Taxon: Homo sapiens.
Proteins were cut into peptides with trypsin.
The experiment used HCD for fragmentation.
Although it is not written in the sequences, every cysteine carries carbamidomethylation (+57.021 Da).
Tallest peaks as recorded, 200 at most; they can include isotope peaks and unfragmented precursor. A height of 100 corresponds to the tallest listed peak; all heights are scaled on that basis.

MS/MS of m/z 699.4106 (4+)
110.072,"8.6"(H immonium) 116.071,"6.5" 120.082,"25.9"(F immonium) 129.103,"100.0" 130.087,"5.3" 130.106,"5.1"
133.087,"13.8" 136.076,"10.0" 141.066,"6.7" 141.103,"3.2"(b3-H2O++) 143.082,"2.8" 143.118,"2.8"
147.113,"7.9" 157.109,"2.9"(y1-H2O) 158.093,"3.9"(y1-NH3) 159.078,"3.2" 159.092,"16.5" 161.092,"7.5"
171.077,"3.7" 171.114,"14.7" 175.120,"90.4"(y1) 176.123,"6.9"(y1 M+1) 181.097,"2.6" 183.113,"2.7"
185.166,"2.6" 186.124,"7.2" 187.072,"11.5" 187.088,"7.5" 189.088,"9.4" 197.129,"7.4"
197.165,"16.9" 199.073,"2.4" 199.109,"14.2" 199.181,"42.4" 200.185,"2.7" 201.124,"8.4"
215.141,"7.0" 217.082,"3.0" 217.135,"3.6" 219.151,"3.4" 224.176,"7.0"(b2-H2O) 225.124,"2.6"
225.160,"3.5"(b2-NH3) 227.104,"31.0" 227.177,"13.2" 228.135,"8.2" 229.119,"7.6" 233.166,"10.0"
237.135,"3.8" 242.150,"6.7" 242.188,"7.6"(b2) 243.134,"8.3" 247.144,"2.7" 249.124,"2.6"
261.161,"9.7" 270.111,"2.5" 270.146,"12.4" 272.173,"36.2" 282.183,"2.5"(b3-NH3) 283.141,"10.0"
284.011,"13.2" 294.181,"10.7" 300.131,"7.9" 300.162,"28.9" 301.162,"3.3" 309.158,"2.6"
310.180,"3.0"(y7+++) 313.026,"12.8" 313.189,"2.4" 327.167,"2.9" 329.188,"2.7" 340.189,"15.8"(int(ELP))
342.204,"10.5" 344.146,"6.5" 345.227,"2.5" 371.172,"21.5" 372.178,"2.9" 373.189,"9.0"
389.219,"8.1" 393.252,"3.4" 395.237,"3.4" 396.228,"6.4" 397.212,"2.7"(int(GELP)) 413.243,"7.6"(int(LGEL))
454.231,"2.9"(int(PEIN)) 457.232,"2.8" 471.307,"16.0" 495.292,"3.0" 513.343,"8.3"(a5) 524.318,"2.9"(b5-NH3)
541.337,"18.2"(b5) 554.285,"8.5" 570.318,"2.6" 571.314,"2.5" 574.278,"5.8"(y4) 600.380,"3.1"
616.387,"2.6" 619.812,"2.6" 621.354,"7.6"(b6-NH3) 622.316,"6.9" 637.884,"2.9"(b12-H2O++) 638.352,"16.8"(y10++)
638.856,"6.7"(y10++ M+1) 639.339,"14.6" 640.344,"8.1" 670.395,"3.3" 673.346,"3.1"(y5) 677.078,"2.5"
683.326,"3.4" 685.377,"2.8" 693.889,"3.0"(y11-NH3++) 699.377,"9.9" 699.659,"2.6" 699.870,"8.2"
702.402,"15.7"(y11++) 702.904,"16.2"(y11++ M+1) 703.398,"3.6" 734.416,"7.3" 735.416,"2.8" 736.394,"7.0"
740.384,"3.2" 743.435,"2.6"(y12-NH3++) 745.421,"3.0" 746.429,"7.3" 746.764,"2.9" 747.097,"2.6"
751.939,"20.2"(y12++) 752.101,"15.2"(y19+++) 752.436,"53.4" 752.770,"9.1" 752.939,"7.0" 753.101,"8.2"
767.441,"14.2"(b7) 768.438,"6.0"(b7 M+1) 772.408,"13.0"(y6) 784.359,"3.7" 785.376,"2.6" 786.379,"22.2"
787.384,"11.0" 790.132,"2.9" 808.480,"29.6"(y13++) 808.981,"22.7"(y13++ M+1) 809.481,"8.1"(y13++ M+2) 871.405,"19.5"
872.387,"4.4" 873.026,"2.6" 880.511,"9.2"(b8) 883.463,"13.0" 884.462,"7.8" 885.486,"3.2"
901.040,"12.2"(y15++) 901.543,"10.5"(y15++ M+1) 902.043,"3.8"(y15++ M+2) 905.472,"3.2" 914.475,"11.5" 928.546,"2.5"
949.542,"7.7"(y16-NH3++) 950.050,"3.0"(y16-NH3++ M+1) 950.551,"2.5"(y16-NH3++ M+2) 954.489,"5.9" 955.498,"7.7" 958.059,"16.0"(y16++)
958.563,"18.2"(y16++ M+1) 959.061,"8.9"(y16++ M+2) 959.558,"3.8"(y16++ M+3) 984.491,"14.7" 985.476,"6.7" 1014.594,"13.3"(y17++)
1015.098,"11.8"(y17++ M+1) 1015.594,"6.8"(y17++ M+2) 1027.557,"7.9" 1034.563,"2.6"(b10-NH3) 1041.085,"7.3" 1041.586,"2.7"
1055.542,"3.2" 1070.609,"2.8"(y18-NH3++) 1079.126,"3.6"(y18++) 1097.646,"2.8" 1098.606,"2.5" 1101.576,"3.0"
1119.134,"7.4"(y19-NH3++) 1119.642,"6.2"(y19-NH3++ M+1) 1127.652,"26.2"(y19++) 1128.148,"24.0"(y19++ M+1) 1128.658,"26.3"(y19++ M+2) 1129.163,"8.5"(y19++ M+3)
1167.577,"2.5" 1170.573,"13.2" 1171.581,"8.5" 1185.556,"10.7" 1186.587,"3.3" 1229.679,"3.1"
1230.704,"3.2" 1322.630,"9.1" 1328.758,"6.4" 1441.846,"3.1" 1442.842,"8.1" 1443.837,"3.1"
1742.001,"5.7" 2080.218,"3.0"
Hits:
  KLGELPEINGKLVKSIFRVVFHDR [0.99]
Elemental formula: C129H212N36O33
Calculated mass: 2793.6018 Da
Precursor mass error: +4.1 ppm
Explained intensity: 36%
Bonds covered: 15 of 23
Residues the ladder does not order: K1-L2, G3-L5, G10-K11, S15-F17, F21-D23